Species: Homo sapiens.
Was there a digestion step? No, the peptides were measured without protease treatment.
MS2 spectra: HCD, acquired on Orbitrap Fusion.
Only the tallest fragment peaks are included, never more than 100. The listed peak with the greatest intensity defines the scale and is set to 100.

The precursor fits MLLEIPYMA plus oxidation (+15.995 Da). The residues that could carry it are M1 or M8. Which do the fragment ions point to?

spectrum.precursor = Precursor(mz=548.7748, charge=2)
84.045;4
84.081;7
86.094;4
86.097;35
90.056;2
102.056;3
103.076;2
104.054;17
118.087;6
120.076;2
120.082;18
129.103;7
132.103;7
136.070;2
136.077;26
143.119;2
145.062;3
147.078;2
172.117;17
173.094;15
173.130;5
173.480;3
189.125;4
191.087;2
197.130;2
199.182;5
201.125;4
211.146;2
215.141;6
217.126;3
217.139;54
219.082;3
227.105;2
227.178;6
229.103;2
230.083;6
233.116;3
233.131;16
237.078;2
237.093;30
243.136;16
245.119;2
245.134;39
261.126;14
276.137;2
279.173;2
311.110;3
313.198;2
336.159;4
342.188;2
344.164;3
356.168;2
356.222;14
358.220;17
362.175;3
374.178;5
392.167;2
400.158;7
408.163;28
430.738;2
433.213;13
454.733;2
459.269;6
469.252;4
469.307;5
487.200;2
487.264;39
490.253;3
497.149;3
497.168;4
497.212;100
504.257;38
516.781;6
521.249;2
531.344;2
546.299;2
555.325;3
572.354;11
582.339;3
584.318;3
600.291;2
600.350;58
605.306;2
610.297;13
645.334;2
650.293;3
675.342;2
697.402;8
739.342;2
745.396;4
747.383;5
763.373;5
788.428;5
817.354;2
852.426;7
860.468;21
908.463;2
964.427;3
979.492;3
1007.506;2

When tested against b4 at 487.264, y4 at 497.212 and b5 at 600.350, the placement at M8 holds and the placement at M1 does not. M8 carries the modification: MLLEIPYM(+15.99)A.

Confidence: confident, 99%
What each peak is: 90.056 [y1], 237.093 [y2], 400.158 [y3], 497.212 [y4], 610.297 [y5], 739.342 [y6], 852.426 [y7], 245.134 [b2], 358.220 [b3], 487.264 [b4], 600.350 [b5], 697.402 [b6], 860.468 [b7], 1007.506 [b8], 173.094 [y2-CH4SO], 219.082 [y2-H2O], 336.159 [y3-CH4SO], 433.213 [y4-CH4SO], 546.299 [y5-CH4SO], 675.342 [y6-CH4SO], 788.428 [y7-CH4SO], 469.252 [b4-H2O], 582.339 [b5-H2O], 217.139 [a2], 459.269 [a4], 572.354 [a5], 516.781 [prec-CH4SO++], 199.182 [internal-LL-CO], 211.146 [internal-IP], 215.141 [internal-LE-CO], 227.178 [internal-LL], 233.131 [internal-PY-CO], 243.136 [internal-LE], 261.126 [internal-PY], 311.110 [internal-YM(+15.99)], 356.222 [internal-LLE], 408.163 [internal-PYM(+15.99)], 469.307 [internal-LLEI], 521.249 [internal-IPYM(+15.99)], 84.045 [E-H2O immonium], 86.097 [L/I immonium], 102.056 [E immonium], 104.054 [M immonium], 136.077 [Y immonium]